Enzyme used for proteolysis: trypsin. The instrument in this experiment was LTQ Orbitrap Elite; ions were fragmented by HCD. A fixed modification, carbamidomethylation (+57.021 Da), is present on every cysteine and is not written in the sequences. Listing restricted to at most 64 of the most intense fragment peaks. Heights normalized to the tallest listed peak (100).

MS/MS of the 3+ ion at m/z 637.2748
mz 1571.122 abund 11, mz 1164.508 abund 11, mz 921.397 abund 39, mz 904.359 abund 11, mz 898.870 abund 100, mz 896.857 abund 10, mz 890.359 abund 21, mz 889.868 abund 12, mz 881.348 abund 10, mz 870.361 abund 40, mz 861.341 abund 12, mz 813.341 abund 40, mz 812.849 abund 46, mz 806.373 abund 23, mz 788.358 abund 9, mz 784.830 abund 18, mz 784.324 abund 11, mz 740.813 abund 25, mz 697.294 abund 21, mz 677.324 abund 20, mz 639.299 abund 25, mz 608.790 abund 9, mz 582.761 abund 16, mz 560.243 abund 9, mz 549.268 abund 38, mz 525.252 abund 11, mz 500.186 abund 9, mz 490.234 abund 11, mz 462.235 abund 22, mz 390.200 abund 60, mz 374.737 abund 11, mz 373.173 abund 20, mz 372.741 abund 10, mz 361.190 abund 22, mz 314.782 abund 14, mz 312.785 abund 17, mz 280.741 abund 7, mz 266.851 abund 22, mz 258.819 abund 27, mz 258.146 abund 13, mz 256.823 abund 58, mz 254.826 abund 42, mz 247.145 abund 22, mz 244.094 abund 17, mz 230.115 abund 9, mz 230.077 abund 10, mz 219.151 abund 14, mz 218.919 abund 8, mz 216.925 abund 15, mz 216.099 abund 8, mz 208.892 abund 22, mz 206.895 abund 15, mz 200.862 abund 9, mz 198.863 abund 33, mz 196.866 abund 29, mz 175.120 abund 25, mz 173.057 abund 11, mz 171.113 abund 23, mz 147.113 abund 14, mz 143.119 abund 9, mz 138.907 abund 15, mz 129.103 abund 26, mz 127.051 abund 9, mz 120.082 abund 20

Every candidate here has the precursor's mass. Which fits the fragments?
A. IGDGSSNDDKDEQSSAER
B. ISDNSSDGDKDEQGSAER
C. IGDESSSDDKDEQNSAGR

A, peptide IGDGSSNDDKDEQSSAER. b and y ions matched in the spectrum: 16 for A, 5 for B and 5 for C.

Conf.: 99%
Assignments: 143.119 = a2, 171.113 = b2, 173.057 = int(GD), 175.120 = y1, 216.099 = int(QS), 230.077 = int(ND), 258.146 = a3, 373.173 = int(KDE), 462.235 = y4, 525.252 = y9++, 549.268 = y5, 582.761 = y10++, 677.324 = y6, 697.294 = y12++, 740.813 = y13++, 784.324 = y14++, 784.830 = y14++ isotope, 788.358 = y7-H2O, 806.373 = y7, 812.849 = y15++, 861.341 = y16-H2O++, 870.361 = y16++, 889.868 = y17-H2O++, 890.359 = y17-NH3++, 898.870 = y17++, 904.359 = y8-NH3, 921.397 = y8, 1164.508 = y10